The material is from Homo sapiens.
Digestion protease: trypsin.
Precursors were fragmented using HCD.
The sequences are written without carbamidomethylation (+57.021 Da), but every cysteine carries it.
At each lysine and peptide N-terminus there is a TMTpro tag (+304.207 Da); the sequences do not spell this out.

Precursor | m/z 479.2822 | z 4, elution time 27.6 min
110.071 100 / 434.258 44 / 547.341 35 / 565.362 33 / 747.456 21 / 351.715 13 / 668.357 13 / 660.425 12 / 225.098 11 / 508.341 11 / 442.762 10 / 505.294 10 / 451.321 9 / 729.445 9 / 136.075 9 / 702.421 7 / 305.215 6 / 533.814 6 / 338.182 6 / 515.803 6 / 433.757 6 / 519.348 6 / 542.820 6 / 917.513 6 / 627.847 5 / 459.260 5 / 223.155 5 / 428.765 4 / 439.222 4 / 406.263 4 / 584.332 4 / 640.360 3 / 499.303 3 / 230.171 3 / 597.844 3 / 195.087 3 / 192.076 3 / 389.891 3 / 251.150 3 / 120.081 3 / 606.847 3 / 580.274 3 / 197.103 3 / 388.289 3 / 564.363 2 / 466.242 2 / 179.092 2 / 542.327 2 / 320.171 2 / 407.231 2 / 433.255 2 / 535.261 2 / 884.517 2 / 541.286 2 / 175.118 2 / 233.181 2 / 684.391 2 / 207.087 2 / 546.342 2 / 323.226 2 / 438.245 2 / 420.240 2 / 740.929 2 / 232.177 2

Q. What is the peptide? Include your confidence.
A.
  EIISHISQHGGK [99%]

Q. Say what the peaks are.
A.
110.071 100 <imm H> / 434.258 44 <b1> / 547.341 35 <b2> / 565.362 33 <y3> / 747.456 21 <b4> / 351.715 13 <y4²⁺> / 668.357 13 <n/a> / 660.425 12 <b3> / 225.098 11 <int. SH> / 508.341 11 <y2> / 442.762 10 <b5²⁺> / 505.294 10 <n/a> / 451.321 9 <y1> / 729.445 9 <b4-H2O> / 136.075 9 <n/a> / 702.421 7 <y4> / 305.215 6 <cleaved tag> / 533.814 6 <b7-H2O²⁺> / 338.182 6 <int. ISH> / 515.803 6 <y7²⁺> / 433.757 6 <b5-H2O²⁺> / 519.348 6 <a2> / 542.820 6 <b7²⁺> / 917.513 6 <y6> / 627.847 5 <y9²⁺> / 459.260 5 <y6²⁺> / 223.155 5 <int. HI-CO> / 428.765 4 <n/a> / 439.222 4 <n/a> / 406.263 4 <a1> / 584.332 4 <y8²⁺> / 640.360 3 <n/a> / 499.303 3 <b6²⁺> / 230.171 3 <n/a> / 597.844 3 <b8-H2O²⁺> / 195.087 3 <int. HG> / 192.076 3 <n/a> / 389.891 3 <y8³⁺> / 251.150 3 <int. HI> / 120.081 3 <n/a> / 606.847 3 <b8²⁺> / 580.274 3 <n/a> / 197.103 3 <int. SH-CO> / 388.289 3 <n/a> / 564.363 2 <n/a> / 466.242 2 <int. HISQ> / 179.092 2 <n/a> / 542.327 2 <n/a> / 320.171 2 <int. ISH-H2O> / 407.231 2 <y5-NH3²⁺> / 433.255 2 <n/a> / 535.261 2 <n/a> / 884.517 2 <b5> / 541.286 2 <n/a> / 175.118 2 <n/a> / 233.181 2 <n/a> / 684.391 2 <y10²⁺> / 207.087 2 <int. SH-H2O> / 546.342 2 <n/a> / 323.226 2 <n/a> / 438.245 2 <n/a> / 420.240 2 <n/a> / 740.929 2 <y11²⁺> / 232.177 2 <n/a>

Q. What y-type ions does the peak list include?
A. y1, y2, y3, y4, y6, y7, y8, y9, y10 and y11.

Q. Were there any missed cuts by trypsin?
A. No missed cleavages.

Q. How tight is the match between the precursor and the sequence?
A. The calculated m/z equals 479.2818; accordingly, the error equals +0.9 ppm.